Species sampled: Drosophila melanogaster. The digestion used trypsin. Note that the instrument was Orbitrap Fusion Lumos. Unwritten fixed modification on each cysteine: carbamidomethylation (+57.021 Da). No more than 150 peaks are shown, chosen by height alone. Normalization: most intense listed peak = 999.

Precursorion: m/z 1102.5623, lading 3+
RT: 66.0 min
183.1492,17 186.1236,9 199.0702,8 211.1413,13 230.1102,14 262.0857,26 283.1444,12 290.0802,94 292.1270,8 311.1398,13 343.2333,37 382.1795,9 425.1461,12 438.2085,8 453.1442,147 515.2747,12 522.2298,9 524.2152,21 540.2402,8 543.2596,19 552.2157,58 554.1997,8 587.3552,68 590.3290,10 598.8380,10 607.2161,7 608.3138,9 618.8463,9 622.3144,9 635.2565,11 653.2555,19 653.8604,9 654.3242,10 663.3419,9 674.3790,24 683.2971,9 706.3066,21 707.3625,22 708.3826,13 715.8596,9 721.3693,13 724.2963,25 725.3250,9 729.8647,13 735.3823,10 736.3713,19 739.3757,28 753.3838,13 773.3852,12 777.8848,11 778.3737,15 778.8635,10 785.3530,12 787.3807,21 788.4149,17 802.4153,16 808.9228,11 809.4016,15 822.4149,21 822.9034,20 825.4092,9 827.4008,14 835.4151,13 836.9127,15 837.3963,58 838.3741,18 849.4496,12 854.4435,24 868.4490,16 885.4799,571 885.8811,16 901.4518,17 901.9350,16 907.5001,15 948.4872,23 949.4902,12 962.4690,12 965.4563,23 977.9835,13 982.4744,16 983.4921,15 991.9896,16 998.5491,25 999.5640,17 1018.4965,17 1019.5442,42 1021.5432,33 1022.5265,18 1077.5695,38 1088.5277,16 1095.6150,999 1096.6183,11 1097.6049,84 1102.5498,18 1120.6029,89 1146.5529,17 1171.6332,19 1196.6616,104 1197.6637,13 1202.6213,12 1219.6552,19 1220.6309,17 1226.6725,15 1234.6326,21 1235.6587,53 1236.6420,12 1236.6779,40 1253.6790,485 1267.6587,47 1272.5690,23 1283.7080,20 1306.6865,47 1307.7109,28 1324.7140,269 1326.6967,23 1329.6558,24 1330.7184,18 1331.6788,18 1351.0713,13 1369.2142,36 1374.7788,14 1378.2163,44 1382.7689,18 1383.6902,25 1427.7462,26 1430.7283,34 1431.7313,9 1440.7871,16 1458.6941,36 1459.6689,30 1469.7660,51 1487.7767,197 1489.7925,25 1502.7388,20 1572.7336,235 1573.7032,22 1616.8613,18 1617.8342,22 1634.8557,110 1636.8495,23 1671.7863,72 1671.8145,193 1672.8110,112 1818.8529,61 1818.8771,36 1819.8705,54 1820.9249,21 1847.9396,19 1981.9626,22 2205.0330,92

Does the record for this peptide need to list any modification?
None to report.

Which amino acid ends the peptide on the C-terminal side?
Lysine [K].

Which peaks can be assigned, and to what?
343.23 [y(3) +PVK]; 587.36 [y(5) +PF]; 674.38 [y(6) +S]; 788.41 [y(7) +N]; 885.48 [y(8) +P]; 998.55 [y(9) +I]; 1095.62 [y(10) +P]; 1196.66 [y(11) +T]; 598.84 [y(11)++]; 1253.68 [y(12) +G]; 1324.71 [y(13) +A]; 1487.78 [y(14) +Y]; 1634.86 [y(15) +F]; 1847.94 [y(17) +NV]; 290.08 [b(2) +CE]; 453.14 [b(3) +Y]; 552.22 [b(4) +V]; 653.26 [b(5) +T]; 724.30 [b(6) +A]; 837.40 [b(7) +L]; 965.46 [b(8) +Q]; 1458.69 [b(13)]; 729.86 [b(13)++]; 1572.73 [b(14) +N]; 1671.81 [b(15) +V]; 1818.88 [b(16) +F]; 1981.96 [b(17) +Y]; 868.45 [y(8)-NH3]; 590.33 [y(11)-NH3++]; 1235.66 [y(12)-H2O]; 1236.68 [y(12)-NH3]; 1306.69 [y(13)-H2O]; 1307.71 [y(13)-NH3]; 653.86 [y(13)-H2O++]; 1469.77 [y(14)-H2O]; 735.38 [y(14)-H2O++]; 1616.86 [y(15)-H2O]; 1617.83 [y(15)-NH3]; 808.92 [y(15)-H2O++]; 809.40 [y(15)-NH3++]; 1077.57 [y(20)-NH3++]; 1369.21 [y(26)-NH3++]; 635.26 [b(5)-H2O]; 778.37 [b(14)-NH3++]; 827.40 [b(15)-H2O++]; 982.47 [b(17)-H2O++]; 1018.50 [b(18)-NH3++]; 262.09 [a(2)]; 425.15 [a(3)]; 524.22 [a(4)]; 1102.55 [precursor+++]; 183.15 [int(PI-CO)]; 211.14 [int(PI)]; 283.14 [int(FY-CO)]; 292.13 [int(YAG)]; 311.14 [int(FY)]; 438.21 [int(HSVN)]; 1096.62 [y(10) iso1]; 1197.66 [y(11) iso1]; 1672.81 [b(15) iso1]; 1819.87 [b(16) iso1]

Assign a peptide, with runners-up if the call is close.
CEYVTALQGLHSVNVFYAGTPIPNSPFPVK
Assignment confidence: 0.99
Alternative assignments: n/a

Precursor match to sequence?
+1.8 ppm, based on a calculated m/z of 1102.5603.

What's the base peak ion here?
mz=1095.6150; ion=y(10); description=the last 10 residues (PIPNSPFPVK), charge 1+

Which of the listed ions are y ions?
y3, y5, y6, y7, y8, y9, y10, y11, y12, y13, y14, y15 and y17.